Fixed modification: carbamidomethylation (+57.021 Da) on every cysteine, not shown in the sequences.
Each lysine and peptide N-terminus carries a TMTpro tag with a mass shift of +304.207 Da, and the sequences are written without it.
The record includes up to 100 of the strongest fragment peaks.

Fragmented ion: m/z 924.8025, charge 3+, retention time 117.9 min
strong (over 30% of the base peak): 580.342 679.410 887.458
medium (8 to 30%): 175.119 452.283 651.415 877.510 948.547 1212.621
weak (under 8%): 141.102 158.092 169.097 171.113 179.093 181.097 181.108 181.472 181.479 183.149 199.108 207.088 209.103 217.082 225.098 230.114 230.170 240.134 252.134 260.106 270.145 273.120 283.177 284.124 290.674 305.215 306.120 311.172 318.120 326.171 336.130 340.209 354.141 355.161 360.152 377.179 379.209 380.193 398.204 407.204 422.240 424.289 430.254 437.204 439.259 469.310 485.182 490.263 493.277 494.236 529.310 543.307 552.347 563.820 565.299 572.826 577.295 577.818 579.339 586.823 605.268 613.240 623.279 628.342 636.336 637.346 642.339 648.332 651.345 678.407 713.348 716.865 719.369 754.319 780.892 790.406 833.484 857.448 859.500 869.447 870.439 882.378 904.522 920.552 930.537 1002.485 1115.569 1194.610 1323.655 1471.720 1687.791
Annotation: y1 175.119 | y3 377.179 | y4 490.263 | y5 577.295 | y6 648.332 | y7 719.369 | y8 790.406 | y9 887.458 | y10 1002.485 | y11 1115.569 | y12 1212.621 | y14 1471.720 | y16 1687.791 | b1 452.283 | b2 580.342 | b3 679.410 | b5 877.510 | b6 948.547 | b7(2+) 543.307 | b8(2+) 586.823 | b9(2+) 651.345 | b10(2+) 716.865 | b11(2+) 780.892 | y1-NH3 158.092 | y2-NH3 273.120 | y3-NH3 360.152 | y9-H2O 869.447 | y9-NH3 870.439 | y12-H2O 1194.610 | y13-NH3 1323.655 | b5-H2O 859.500 | b6-H2O 930.537 | b8-H2O(2+) 577.818 | b9-H2O(2+) 642.339 | a1 424.289 | a2 552.347 | a3 651.415 | a6 920.552 | int PA-CO 141.102 | int PA 169.097 | int PT-CO 171.113 | int PT-H2O 181.097 | int AH-CO 181.108 | int PT 199.108 | int HS-H2O 207.088 | int AH 209.103 | int SE 217.082 | int HS 225.098 | int AAS 230.114 | int PAA 240.134 | int PTA-H2O 252.134 | int MQ 260.106 | int PTA 270.145 | int DPA 284.124 | int PAAA 311.172 | int PLD 326.171 | int HSE-H2O 336.130 | int HSE 354.141 | int DPAA 355.161 | int PAAAS 398.204 | int PTAH 407.204 | int HSEM 485.182 | int PTAHS 494.236 | int PLDPAA 565.299 | int PTAHSE 623.279 | tag ion 305.215
Leading candidate: FQVPTAHSEMQPLDPAAASISDR, high
Modified residues: only the fixed ones
Error: -0.6 ppm
Bonds covered: 20 of 22
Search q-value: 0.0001
Species: Mus musculus
Precursor neutral mass: 2771.386 Da

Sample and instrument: The study covers Homo sapiens and Mus musculus. Conditions of this sample: run type: fraction series; material: hippocampus; tmt channels: wild type and Crbn knockout mice (4 each); fraction: 7. Proteins were subjected to digestion with trypsin. For these measurements the instrument was Orbitrap Eclipse and fragmentation was done by HCD.